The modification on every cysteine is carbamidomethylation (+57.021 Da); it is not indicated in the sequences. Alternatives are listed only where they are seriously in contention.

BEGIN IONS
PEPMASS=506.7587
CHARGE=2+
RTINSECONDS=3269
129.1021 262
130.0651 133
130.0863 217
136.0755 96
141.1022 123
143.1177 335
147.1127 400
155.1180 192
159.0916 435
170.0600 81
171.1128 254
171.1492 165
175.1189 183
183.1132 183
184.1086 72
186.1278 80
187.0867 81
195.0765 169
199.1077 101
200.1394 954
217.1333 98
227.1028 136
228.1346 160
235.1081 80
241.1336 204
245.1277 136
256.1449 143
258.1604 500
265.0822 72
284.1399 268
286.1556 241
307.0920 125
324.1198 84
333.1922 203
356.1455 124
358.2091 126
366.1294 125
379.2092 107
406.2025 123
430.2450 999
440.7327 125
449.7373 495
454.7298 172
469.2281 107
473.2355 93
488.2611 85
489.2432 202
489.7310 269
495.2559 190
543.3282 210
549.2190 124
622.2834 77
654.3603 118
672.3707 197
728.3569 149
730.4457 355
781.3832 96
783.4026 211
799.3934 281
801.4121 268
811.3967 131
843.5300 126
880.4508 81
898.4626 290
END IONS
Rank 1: NPEELPWK, 99%
Modifications: none
Error: +0.3 ppm
Intensity explained: 39%
Backbone bonds with an ion: 7 of 7
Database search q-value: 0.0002
Measured neutral mass: 1011.503 Da
Stretches of unproven order: none
Peak annotations:
430.2450: y3
449.7373: y7++
159.0916: Imm-W
147.1127: y1
898.4626: y7
801.4121: y6
129.1021: y1-H2O
130.0863: y1-NH3
783.4026: y6-H2O
543.3282: y4
333.1922: y2
672.3707: y5
195.0765: b2-NH3
440.7327: y7-H2O++
356.1455: internal PEE
654.3603: y5-H2O
469.2281: internal PEEL
324.1198: b3-NH3
880.4508: y7-H2O
184.1086: a2

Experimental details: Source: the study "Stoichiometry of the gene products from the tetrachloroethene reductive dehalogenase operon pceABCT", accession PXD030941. The sample comes from Dehalobacter restrictus. Proteolytic enzyme: trypsin. The mass spectrometer used was Orbitrap Exploris 480, with HCD as the fragmentation method.